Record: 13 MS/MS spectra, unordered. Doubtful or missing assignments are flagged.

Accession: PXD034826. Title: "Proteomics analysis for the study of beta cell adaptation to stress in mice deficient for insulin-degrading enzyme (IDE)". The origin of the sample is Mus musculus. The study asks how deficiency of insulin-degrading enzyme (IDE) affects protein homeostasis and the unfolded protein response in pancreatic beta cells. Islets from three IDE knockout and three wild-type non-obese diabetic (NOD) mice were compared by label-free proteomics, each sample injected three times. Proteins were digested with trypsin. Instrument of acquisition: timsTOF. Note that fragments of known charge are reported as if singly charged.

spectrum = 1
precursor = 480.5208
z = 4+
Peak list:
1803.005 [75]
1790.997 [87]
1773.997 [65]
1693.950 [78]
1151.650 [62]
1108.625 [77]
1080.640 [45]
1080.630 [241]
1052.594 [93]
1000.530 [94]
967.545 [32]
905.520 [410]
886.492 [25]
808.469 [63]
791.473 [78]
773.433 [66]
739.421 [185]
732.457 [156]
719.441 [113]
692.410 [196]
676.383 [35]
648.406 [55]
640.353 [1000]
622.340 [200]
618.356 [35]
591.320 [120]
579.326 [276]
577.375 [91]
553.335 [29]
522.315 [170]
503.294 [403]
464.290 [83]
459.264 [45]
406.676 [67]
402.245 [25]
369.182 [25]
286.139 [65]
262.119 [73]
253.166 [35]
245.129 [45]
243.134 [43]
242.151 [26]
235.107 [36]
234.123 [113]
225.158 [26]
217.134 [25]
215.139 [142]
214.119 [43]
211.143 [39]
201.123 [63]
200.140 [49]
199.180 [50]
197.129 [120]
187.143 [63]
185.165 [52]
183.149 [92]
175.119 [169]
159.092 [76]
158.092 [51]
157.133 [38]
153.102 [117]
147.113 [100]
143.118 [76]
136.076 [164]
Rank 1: (cam)-APIRPDIVNFVHTNLR 85%
Modifications: carbamidomethylation on the N-terminus
Molecular formula: C86H139N27O23
Theoretical neutral mass: 1918.0537 Da
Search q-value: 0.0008
Protein match: Large ribosomal subunit protein uL4 (Rpl4, Q9D8E6)
Peak assignments: 640.353: y5, 503.294: y4, 579.326: internal PIRPD, 622.340: y5-H2O, 692.410: internal PIRPDI, 739.421: y6, 175.119: y1, 1000.530: y8, 1790.997: y15, 1693.950: y14, 1773.997: y15-NH3, 158.092: y1-NH3, 214.119: y5 3+, 402.245: y3, 886.492: y7

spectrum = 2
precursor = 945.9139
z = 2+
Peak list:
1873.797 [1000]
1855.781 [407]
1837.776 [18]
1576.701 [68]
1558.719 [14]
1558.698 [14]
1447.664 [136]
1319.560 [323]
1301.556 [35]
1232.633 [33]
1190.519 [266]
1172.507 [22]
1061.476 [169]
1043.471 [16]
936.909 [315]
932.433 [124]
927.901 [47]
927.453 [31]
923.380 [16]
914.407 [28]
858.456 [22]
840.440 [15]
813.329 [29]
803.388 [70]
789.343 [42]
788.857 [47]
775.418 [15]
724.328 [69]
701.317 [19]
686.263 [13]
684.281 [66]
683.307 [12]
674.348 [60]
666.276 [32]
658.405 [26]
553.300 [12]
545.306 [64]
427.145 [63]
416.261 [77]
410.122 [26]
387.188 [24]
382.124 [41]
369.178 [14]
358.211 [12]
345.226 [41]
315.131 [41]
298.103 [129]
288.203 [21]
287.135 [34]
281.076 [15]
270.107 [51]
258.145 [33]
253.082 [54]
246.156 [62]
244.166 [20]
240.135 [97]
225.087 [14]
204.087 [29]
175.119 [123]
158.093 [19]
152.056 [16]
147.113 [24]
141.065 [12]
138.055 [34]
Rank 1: QE(cam)EKEEEEEEEAVAR 50% or (cam)-QEEKEEEEEEEAVAR 15%
Same sequence; the site is what is uncertain.
Peak assignments, assuming the first: 1319.560: y11, 936.909: precursor-H2O 2+, 1190.519: y10, 1061.476: y9, 1447.664: y12, 298.103: b2-NH3, 932.433: y8, 175.119: y1, 240.135: internal EK-H2O, 416.261: y4, 803.388: y7, 724.328: y12 2+, 1576.701: y13, 684.281: b5-NH3, 545.306: y5, 427.145: b3-NH3, 246.156: y2, 674.348: y6, 788.857: y13 2+, 315.131: b2, 345.226: y3, 1301.556: y11-H2O, 287.135: a2, 258.145: internal EK, 813.329: b6-NH3, 387.188: internal EKE, 1172.507: y10-H2O, 158.093: y1-NH3, 701.317: b5, 1043.471: y9-H2O, 1558.698: y13-H2O, 369.178: internal EKE-H2O, 683.307: b5-H2O

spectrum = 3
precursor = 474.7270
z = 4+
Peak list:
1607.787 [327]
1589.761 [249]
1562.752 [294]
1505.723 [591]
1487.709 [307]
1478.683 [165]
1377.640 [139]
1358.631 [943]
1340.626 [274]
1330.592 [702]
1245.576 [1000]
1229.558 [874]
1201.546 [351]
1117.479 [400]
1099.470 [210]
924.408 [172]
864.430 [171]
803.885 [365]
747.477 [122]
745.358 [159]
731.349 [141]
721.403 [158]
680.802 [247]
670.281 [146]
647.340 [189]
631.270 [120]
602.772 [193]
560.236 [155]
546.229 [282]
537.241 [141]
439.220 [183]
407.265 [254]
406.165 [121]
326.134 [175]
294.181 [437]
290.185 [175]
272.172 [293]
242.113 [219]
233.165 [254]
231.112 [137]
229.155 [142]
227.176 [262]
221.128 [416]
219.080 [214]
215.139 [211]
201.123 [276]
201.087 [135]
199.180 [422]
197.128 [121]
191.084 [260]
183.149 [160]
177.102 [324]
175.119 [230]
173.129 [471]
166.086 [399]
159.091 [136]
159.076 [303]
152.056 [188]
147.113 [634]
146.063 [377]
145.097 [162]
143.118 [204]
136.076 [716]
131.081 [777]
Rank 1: M(ox)AATFIGNSTAIQELFK and a calcium ion in place of two protons (+37.947 Da), position not fixed by the fragments 35%
Peak assignments: 1245.576: y11, 147.113: y1, 1505.723: y13, 294.181: y2, 803.885: y14 2+, 1487.709: y13-H2O, 191.084: a2, 407.265: y3, 1589.761: y14-NH3, 219.080: b2

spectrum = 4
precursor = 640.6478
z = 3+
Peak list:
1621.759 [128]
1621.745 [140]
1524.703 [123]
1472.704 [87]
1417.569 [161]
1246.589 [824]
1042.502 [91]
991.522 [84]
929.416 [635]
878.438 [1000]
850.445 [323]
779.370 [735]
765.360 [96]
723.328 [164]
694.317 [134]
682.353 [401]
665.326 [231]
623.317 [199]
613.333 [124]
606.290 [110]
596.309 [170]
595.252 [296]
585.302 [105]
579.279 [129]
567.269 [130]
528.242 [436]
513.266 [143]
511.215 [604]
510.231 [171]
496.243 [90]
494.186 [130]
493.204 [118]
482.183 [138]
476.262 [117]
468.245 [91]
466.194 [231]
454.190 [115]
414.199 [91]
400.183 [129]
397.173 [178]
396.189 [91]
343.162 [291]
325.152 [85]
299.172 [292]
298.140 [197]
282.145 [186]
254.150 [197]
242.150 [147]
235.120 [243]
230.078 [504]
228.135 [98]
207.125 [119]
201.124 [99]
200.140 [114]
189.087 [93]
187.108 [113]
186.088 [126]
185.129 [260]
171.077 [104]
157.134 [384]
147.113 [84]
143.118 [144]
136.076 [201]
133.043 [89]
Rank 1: ALVDHENVISC(cam)PHLGAST 90%
Modifications: carbamidomethylation on C11
Molecular formula: C81H130N24O28S
Theoretical neutral mass: 1918.9207 Da
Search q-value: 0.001
Protein match: D-3-phosphoglycerate dehydrogenase (Phgdh, Q61753)
Peak assignments: 878.438: b8, 779.370: b7, 929.416: y9, 682.353: y7, 157.134: a2, 850.445: a8, 343.162: internal ENV, 185.129: b2, 665.326: b6, 242.150: internal LGA, 482.183: internal SC(cam)PH, 579.279: y16 3+, 476.262: internal PHLGA, 585.302: y6, 189.087: y2-H2O, 1042.502: y10, 133.043: C(cam) immonium, 1472.704: b13, 325.152: internal ENV-H2O, 991.522: b9

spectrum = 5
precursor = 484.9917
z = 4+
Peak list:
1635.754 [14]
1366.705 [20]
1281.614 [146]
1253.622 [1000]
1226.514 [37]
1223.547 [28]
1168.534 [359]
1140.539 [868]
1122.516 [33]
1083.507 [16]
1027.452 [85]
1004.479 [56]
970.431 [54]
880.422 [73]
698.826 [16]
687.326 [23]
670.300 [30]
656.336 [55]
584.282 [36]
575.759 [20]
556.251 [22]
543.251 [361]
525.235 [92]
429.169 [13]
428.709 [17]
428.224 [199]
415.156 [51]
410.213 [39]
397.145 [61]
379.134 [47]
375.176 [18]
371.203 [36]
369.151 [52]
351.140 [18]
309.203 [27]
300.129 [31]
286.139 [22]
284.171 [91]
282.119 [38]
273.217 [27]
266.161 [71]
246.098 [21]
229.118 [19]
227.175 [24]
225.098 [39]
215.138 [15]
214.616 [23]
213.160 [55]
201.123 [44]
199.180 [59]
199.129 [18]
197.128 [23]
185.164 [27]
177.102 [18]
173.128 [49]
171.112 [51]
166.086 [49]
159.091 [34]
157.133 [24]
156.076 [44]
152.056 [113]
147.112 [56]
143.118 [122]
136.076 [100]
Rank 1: LGLDFPNLPYLIDGSHK + a calcium ion in place of two protons (+37.947 Da) (site open) 90%
Peak assignments: 1253.622: a11, 1140.539: a10, 543.251: y5, 1168.534: b10, 428.224: y4, 1281.614: b11, 143.118: a2, 136.076: Y immonium, 525.235: y5-H2O, 284.171: y2, 266.161: y2-H2O, 397.145: internal DGSH, 147.112: y1, 656.336: y6, 171.112: b2, 410.213: y4-H2O, 282.119: internal GSH, 371.203: y3, 214.616: y4 2+, 286.139: internal IDG, 177.102: y3-H2O 2+, 1635.754: b15-H2O

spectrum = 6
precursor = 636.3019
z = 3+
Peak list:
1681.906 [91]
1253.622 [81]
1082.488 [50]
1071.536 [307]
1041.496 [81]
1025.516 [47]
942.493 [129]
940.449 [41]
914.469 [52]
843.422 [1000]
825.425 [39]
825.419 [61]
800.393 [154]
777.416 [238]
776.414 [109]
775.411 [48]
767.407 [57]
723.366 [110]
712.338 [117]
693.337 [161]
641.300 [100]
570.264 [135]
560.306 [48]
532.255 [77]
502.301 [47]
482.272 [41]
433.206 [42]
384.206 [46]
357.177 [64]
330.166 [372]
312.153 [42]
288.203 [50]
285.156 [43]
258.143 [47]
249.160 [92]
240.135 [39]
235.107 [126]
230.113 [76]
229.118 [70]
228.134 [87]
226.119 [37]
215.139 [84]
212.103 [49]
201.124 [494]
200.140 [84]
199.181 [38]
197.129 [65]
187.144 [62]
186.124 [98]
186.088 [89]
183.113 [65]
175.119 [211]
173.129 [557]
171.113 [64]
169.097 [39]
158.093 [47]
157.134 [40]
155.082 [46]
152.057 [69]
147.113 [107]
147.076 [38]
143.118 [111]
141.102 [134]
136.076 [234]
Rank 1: (cam)-KFEEFQTDLAAHEER 25% or K(cam)FEEFQTDLAAHEER 15%
Same sequence; the site is what is uncertain.
Peak assignments, assuming the first: 175.119: y1, 570.264: y4, 712.338: y6, 641.300: y5, 186.124: b1, 1041.496: y9, 825.419: y7, 1082.488: b8, 158.093: y1-NH3, 433.206: y3, 940.449: y8

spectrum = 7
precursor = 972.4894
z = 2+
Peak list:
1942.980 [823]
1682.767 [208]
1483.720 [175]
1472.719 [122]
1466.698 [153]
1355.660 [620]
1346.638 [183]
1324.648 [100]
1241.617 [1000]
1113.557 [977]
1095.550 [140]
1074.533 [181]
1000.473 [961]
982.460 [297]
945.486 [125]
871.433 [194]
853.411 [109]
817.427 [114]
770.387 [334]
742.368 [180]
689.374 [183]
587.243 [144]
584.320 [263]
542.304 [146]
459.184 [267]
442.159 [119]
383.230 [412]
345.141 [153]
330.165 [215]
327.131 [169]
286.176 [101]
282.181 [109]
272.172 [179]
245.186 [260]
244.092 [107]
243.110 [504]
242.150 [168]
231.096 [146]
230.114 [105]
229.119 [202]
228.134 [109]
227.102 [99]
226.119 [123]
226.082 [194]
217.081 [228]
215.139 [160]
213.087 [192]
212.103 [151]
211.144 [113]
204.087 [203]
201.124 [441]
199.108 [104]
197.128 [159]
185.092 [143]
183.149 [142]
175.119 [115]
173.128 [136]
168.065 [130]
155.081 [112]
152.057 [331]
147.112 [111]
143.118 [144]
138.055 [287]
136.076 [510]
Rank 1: LSVFHGETEIQNQTDLL 99%
Modifications: none
Molecular formula: C85H134N22O30
Theoretical neutral mass: 1942.9636 Da
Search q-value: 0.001
Protein match: Isoleucine--tRNA ligase, cytoplasmic (Iars1, Q8BU30)
Peak assignments: 1241.617: b11, 1113.557: b10, 1000.473: b9, 1355.660: b12, 243.110: internal QN, 201.124: b2, 770.387: b7, 982.460: b9-H2O, 459.184: internal NQTD, 584.320: b5, 245.186: y2, 217.081: internal TD, 330.165: internal TDL, 1682.767: b15-NH3, 229.119: internal DL, 871.433: b8, 213.087: internal ET-H2O, 742.368: b13 2+, 1483.720: b13, 327.131: internal QTD-H2O, 242.150: internal IQ, 345.141: internal QTD, 1466.698: b13-NH3, 212.103: internal QT-H2O, 231.096: internal ET, 1095.550: b10-H2O, 173.128: a2, 282.181: b3-H2O, 230.114: internal QT

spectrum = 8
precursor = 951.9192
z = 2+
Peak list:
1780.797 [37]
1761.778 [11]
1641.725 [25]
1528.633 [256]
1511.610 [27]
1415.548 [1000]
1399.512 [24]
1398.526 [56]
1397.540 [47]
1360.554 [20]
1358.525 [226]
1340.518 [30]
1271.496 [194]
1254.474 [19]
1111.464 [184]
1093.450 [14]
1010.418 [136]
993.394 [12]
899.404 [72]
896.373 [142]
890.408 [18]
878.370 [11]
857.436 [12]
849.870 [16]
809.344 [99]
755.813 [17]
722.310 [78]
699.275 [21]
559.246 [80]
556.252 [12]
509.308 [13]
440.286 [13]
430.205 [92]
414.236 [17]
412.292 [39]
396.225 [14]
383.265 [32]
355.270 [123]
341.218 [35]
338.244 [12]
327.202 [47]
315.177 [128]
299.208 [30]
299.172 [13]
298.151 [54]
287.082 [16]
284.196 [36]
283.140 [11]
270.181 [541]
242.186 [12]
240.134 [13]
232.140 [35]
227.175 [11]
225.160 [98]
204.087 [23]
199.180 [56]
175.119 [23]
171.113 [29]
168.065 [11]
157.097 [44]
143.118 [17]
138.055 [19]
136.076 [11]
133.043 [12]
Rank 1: no confident match

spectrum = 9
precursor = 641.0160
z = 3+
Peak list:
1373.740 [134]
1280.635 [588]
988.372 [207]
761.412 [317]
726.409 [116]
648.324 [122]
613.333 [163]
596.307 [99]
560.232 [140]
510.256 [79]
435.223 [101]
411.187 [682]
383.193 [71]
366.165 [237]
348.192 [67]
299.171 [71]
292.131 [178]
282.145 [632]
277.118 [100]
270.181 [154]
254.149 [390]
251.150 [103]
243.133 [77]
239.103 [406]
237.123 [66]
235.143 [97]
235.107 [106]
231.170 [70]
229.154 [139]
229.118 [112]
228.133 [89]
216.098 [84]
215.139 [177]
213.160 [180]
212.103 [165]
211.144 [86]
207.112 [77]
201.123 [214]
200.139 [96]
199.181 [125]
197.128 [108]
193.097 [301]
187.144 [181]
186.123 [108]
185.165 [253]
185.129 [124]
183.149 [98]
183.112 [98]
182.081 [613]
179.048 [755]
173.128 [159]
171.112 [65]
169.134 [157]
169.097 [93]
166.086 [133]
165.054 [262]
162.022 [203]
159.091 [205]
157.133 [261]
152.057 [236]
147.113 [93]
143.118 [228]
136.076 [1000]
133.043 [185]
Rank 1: GKENALLPNWLHLPVGY 90%
Modifications: none
Molecular formula: C91H137N23O23
Theoretical neutral mass: 1920.0258 Da
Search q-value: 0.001
Protein match: Fumarylacetoacetase (Fah, P35505)
Peak assignments: 136.076: Y immonium, 182.081: y1, 239.103: y2, 254.149: internal PVG, 761.412: internal PNWLHL, 159.091: W immonium, 613.333: b6, 1373.740: b12, 648.324: internal PNWLH, 726.409: b7, 186.123: b2, 435.223: y4, 596.307: b6-NH3, 169.097: b2-NH3, 299.171: internal NAL

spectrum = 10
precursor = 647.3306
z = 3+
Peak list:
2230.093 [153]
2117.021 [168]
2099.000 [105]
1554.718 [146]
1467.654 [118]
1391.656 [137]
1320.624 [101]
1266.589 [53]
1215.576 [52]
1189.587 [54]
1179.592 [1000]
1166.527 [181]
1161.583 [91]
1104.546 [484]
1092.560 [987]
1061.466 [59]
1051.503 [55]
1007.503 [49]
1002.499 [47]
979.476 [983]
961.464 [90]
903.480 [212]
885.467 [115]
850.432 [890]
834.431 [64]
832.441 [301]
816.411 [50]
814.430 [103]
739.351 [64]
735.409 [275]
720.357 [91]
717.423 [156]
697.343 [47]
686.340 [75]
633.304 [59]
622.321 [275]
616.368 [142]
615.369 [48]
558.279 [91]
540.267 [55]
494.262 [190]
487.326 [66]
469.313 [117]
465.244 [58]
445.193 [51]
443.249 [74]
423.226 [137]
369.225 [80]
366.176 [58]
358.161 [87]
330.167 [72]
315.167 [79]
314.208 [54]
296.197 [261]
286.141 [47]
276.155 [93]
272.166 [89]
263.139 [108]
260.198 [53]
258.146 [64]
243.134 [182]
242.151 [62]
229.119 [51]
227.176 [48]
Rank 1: C(cam)GKLEDVPRFFLMAEK 15% or GETALH(cam)MAARSGQAEVVR 10% or (cam)-GETALHMAARSGQAEVVR 10% or GETALHM(cam)AARSGQAEVVR 5%
Peak assignments, assuming the first: 885.467: y7, 276.155: y2, 330.167: y3-NH3, 258.146: y2-H2O

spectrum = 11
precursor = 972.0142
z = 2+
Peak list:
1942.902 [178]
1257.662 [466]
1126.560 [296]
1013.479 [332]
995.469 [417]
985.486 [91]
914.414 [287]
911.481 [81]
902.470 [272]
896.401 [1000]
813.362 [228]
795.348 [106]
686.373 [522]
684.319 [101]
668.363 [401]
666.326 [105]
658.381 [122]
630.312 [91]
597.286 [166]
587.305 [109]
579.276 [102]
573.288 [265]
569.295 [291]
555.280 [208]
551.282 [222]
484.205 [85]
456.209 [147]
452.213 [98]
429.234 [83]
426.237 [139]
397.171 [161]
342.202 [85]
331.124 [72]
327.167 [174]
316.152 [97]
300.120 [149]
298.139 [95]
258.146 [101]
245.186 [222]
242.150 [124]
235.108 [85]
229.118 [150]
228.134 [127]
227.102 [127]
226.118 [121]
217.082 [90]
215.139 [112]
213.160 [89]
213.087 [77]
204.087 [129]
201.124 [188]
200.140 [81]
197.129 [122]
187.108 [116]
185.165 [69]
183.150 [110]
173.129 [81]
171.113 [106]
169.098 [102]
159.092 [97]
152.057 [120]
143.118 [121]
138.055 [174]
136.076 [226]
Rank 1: TGVSVEIPPSDSISETVIL 60%
Peak assignments: 686.373: b7, 1257.662: y12, 668.363: b7-H2O, 573.288: b6, 245.186: y2, 555.280: b6-H2O, 327.167: b4-H2O, 597.286: internal PPSDSI, 397.171: internal PPSD, 300.120: internal PSD, 426.237: b5-H2O, 658.381: a7, 258.146: b3, 316.152: internal SVE, 298.139: internal SVE-H2O, 484.205: internal PPSDS, 342.202: internal VEI, 429.234: internal SVEI

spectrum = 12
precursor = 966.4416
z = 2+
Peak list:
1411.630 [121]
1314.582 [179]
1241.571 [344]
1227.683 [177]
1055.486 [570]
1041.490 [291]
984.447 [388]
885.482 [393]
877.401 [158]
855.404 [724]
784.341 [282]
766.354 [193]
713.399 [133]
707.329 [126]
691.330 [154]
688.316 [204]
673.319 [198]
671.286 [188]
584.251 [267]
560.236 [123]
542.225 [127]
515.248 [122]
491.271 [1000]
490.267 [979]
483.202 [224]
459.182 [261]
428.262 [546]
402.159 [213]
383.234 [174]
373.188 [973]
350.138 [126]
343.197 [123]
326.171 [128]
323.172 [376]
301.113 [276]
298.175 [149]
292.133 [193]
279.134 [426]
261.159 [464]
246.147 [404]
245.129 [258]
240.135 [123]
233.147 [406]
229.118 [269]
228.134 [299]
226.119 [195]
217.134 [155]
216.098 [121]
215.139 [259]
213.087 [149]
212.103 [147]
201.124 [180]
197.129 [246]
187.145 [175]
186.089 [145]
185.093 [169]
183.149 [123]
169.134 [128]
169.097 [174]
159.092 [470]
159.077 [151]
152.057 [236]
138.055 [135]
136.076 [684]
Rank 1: AEPPQC(cam)TSLAWSADGQTL 90%
Modifications: carbamidomethylation on C6
Molecular formula: C82H126N22O30S
Theoretical neutral mass: 1930.8731 Da
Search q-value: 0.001
Protein match: Small ribosomal subunit protein RACK1 (Rack1, P68040)
Peak assignments: 1055.486: b10, 159.092: W immonium, 233.147: y2, 984.447: b9, 1241.571: b11, 784.341: b7, 215.139: y2-H2O, 673.319: y7-H2O, 877.401: y8, 691.330: y7, 343.197: y3-H2O, 515.248: y5-H2O

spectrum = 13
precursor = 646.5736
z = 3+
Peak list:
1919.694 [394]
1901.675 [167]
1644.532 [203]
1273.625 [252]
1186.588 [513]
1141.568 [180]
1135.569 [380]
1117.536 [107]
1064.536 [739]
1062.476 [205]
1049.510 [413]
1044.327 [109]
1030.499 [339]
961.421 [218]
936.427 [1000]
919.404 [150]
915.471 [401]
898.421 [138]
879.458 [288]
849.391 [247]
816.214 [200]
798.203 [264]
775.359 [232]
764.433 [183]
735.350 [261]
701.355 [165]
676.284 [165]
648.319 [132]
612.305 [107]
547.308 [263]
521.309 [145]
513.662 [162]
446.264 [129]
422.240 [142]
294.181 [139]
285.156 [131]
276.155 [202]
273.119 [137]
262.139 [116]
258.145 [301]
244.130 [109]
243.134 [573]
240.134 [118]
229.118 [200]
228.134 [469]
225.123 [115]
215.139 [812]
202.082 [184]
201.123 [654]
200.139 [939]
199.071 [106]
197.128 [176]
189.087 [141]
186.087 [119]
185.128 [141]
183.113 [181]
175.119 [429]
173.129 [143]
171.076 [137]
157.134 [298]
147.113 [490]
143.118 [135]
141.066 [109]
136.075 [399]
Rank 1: ESGQC(cam)TDIDEC(cam)SLEEK and a calcium ion in place of two protons (+37.947 Da), position not fixed by the fragments 40%
Peak assignments: 147.113: y1, 258.145: y2-H2O, 798.203: b7-H2O, 1644.532: b14-H2O, 276.155: y2, 816.214: b7, 189.087: a2, 1044.327: b9, 199.071: b2-H2O